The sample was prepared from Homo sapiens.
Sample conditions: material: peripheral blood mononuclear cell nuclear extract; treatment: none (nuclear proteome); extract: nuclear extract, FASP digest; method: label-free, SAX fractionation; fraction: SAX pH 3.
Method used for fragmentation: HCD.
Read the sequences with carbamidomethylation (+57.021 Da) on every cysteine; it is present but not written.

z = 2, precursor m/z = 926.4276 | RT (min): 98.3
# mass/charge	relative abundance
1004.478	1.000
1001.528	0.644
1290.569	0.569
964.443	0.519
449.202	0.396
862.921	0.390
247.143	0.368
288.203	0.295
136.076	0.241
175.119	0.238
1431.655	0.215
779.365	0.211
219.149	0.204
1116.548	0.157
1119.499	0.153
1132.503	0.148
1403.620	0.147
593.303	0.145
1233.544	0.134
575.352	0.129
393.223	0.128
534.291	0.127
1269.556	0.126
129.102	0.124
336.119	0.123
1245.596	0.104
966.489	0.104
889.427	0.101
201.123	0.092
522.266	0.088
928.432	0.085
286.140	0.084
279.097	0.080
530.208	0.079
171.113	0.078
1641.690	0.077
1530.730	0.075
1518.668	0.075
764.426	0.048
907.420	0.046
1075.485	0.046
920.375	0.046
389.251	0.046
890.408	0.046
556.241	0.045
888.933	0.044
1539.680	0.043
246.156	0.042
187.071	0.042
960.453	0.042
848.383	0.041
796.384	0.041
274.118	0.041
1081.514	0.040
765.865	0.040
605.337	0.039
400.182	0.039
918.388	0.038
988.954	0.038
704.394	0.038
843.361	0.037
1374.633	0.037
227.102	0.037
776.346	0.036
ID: LGYDIGNDPQGEAEFAR (99%)
Chemical formula: C80H118N22O29 | Calculated monoisotopic mass: 1850.8435 Da | Precursor mass error: -1.5 ppm | Share of listed intensity explained: 43% | Backbone bonds with an ion: 14 of 16 | Protein match: Alpha-actinin-1 (ACTN1, P12814) | Protein positions: 778-794 | Species: Homo sapiens | Precursor neutral mass: 1850.841 Da
Peaks accounted for: y9 1004.478, y12 1290.569, b4 449.202, Imm-Y 136.076, y1 175.119, y7 779.365, y10 1119.499, y5 593.303, y11 1233.544, y3 393.223, GYD internal 336.119, y4 522.266, DIG internal 286.140, YD internal 279.097, b2 171.113, y14 1518.668, y8 907.420, y2 246.156, GE internal 187.071, b8 848.383, DIGN internal 400.182